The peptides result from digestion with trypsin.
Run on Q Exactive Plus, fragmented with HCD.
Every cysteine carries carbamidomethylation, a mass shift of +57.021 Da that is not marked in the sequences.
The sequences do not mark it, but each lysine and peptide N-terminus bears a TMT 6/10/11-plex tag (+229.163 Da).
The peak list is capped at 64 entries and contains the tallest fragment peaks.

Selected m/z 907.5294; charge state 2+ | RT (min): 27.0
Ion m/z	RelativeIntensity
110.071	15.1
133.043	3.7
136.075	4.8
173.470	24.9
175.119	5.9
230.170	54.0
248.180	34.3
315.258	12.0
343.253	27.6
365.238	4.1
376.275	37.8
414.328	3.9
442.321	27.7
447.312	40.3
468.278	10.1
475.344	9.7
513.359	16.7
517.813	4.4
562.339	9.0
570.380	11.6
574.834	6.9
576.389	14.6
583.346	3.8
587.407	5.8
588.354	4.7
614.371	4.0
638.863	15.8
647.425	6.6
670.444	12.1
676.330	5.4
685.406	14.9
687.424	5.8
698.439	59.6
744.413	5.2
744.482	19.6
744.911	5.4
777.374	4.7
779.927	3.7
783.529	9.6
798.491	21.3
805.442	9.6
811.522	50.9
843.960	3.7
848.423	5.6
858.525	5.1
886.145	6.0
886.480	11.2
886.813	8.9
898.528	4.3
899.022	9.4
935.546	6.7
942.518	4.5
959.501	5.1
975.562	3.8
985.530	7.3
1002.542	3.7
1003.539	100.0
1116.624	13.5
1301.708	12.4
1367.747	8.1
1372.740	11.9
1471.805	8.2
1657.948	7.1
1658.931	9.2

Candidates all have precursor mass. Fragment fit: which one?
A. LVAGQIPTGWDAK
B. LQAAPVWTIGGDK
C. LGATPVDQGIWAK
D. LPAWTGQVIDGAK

Choose A, LVAGQIPTGWDAK. Tally of matched b and y ions: 16 for A, 3 for B, 5 for C and 5 for D.

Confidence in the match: 99%
Marked peaks: 376.275 [y1 +K], 447.312 [y2 +A], 562.339 [y3 +D], 805.442 [y5 +GW], 1003.539 [y7 +PT], 1116.624 [y8 +I], 1301.708 [y10 +GQ], 1372.740 [y11 +A], 1471.805 [y12 +V], 343.253 [b1 +L], 442.321 [b2 +V], 513.359 [b3 +A], 570.380 [b4 +G], 698.439 [b5 +Q], 811.522 [b6 +I], 1367.747 [b11], 985.530 [y7-H2O], 315.258 [a1], 414.328 [a2], 670.444 [a5], 783.529 [a6], 898.528 [parent-H2O 2+], 899.022 [parent-NH3 2+], 230.170 [intact tag]